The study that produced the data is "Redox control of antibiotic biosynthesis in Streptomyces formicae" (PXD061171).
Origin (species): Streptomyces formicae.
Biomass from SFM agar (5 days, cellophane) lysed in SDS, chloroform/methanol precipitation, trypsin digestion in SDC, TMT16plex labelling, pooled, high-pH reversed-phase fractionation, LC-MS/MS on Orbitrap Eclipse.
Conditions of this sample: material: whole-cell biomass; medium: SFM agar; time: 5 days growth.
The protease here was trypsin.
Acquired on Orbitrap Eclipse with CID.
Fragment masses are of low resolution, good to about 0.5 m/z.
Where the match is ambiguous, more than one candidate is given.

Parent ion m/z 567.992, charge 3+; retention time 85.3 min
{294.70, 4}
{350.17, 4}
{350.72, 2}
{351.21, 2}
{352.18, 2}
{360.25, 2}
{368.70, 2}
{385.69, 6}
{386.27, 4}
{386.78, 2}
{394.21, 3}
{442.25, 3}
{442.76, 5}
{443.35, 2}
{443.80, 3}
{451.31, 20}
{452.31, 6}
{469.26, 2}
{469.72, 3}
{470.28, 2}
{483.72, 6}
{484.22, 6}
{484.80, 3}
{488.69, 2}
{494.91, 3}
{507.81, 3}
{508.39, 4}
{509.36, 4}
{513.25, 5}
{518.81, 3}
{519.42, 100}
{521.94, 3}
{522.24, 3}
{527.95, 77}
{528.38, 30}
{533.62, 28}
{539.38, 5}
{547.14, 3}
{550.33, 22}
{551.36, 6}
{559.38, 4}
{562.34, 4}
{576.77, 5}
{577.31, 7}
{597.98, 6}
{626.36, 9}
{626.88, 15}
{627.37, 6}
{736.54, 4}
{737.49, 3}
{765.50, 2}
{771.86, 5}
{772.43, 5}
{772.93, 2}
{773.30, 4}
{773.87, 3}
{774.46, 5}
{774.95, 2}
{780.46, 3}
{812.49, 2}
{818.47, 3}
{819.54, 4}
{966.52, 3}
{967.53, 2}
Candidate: (+304.21)-LSM(+15.99)QWWVK(+304.21)
Est. probability: 90%
Modifications: a TMTpro tag on the N-terminus, oxidation on M3 and a TMTpro tag on K8 | Formula: C68[13C]14H126N14[15N]4O18S | Share of listed intensity explained: 15% | Cleavages seen: 4 of 7 | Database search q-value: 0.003 | Observed mass: 1700.954 Da
Peak identities:
mz,ion
451.31,y_1
452.31,y_1 iso1
550.33,y_2
551.36,y_2 iso1
626.36,b_7 2+
736.54,y_3
780.46,b_4
966.52,b_5
967.53,b_5 iso1